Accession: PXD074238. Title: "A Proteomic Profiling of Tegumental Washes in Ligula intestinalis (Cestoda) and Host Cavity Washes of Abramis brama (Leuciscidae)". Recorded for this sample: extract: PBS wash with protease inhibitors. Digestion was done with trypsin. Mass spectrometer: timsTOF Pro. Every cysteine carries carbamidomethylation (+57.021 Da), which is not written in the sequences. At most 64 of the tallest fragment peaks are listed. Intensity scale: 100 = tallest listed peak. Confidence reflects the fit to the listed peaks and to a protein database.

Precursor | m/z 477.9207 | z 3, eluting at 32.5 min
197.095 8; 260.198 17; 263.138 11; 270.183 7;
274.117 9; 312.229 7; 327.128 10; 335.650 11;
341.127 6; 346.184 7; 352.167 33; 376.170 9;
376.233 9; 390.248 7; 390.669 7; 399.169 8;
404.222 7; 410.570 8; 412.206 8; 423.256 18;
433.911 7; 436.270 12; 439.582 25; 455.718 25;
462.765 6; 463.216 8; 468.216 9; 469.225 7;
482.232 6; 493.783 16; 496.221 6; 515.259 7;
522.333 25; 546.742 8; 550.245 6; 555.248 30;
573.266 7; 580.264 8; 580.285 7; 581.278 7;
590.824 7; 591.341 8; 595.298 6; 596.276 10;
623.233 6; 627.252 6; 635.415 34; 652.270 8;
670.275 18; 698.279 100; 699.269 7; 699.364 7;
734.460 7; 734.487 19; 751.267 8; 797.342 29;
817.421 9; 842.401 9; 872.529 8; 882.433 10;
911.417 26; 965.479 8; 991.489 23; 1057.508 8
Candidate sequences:
  DSKDDHVIVYLK (prob. 0.50)
  DSKDDHVLVYLK (prob. 0.50)
Leucine and isoleucine cannot be told apart here.
Ions assigned under the best match: 260.198 = y_2 | 263.138 = int. VY | 312.229 = int. VIV | 341.127 = b_6-NH3^2 | 390.669 = b_7-NH3^2 | 399.169 = b_7^2 | 410.570 = y_10^3 | 423.256 = y_3 | 436.270 = y_7^2 | 439.582 = y_11^3 | 455.718 = b_8^2 | 493.783 = y_8^2 | 522.333 = y_4 | 635.415 = y_5 | 698.279 = b_6 | 734.487 = y_6 | 797.342 = b_7 | 991.489 = b_9-H2O